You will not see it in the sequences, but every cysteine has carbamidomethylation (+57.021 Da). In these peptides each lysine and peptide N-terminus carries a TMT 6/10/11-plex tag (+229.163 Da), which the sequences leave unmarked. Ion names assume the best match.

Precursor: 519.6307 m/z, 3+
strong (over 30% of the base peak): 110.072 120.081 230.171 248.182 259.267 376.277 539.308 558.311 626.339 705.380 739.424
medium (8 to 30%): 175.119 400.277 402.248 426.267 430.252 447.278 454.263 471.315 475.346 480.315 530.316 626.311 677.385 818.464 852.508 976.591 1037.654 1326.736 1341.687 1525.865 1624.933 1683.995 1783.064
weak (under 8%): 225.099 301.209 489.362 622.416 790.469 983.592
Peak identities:
ion	m/z
imm H	110.07
imm F	120.08
y1	175.12
int. SH	225.10
intact tag	230.17
b1	301.21
y4	402.25
b2	430.25
a3	530.32
y5	539.31
b3	558.31
y6	626.34
a4	677.39
b4	705.38
y7	739.42
a5	790.47
b5	818.46
y8	852.51
Sequence: AEQFIISHGGLR 99%
Elemental formula: C67[13C]4H114N19[15N]O19 | Share of listed intensity explained: 57% | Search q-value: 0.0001 | Observed mass: 1555.870 Da

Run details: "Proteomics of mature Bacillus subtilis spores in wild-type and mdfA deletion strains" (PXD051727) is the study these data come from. Origin (species): Bacillus subtilis PY79. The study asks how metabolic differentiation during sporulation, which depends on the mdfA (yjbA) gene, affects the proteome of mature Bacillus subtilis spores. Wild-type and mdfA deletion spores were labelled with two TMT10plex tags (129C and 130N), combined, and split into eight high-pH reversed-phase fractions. Recorded for this sample: strain: PY79; material: mature spores; extract: high pH reversed-phase peptide fraction; fraction: 6. Proteins were subjected to digestion with trypsin. Data were collected on Orbitrap Fusion.